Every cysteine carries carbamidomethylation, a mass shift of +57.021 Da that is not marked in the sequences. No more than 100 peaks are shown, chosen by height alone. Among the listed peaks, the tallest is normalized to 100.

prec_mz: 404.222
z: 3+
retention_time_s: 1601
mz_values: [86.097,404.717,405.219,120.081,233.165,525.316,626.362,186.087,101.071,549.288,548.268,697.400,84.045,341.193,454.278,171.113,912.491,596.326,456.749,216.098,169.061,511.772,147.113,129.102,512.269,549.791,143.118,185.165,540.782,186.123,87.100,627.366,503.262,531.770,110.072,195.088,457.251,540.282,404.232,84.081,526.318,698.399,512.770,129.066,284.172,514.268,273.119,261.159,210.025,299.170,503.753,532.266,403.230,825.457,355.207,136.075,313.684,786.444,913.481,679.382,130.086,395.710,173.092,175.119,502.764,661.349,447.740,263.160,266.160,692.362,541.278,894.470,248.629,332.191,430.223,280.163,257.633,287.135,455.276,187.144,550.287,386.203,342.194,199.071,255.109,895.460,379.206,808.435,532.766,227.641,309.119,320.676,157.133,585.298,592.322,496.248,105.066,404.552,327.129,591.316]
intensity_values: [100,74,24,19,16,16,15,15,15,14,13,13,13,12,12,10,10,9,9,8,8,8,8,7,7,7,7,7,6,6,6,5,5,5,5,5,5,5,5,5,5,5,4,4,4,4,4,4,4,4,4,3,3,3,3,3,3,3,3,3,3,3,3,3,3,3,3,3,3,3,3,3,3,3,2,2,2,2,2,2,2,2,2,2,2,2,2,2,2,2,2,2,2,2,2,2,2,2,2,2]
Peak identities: 147.113: y1+, 284.172: y2+, 341.193: y3+, 454.278: y4+, 227.641: y4++, 525.316: y5+, 263.160: y5++, 626.362: y6+, 313.684: y6++, 697.400: y7+, 825.457: y8+, 912.491: y9+, 456.749: y9++, 549.288: y11++, 171.113: b2+, 299.170: b3+, 386.203: b4+, 585.298: b6+, 129.102: y1-H2O+, 130.086: y1-NH3+, 266.160: y2-H2O+, 679.382: y7-H2O+, 808.435: y8-NH3+, 895.460: y9-NH3+, 447.740: y9-H2O++, 511.772: y10-H2O++, 540.282: y11-H2O++, 496.248: b5-H2O+, 143.118: a2+, 173.092: int AT, 186.087: int GQ, 195.088: int GH, 216.098: int QS, 255.109: int GQS-H2O, 273.119: int GQS, 287.135: int SQA, 379.206: int ALGH, 84.045: immonium Q-NH3, 84.081: immonium K-NH3, 86.097: immonium L/I, 101.071: immonium Q, 110.072: immonium H, 87.100: immonium L/I isotope, 342.194: y3+ isotope, 457.251: y9++ isotope, 512.269: y10-H2O++ isotope, 512.770: y10-H2O++ 2nd isotope, 526.318: y5+ isotope, 540.782: y11-H2O++ isotope, 549.791: y11++ isotope, 627.366: y6+ isotope, 698.399: y7+ isotope
Interpretation: LGQSQATALGHK (99%)
Modified residues: none; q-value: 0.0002; Source protein: Small ribosomal subunit protein uS12 (WBGene00098434, A0A2A6CB07); Location: 1673-1684; Neutral mass: 1209.644 Da

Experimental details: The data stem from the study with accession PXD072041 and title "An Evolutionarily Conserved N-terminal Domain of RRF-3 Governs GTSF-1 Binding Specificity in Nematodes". Species listed for the study: Caenorhabditis briggsae and Pristionchus pacificus. Enzyme used for proteolysis: trypsin. These are HCD spectra acquired on Q Exactive Plus.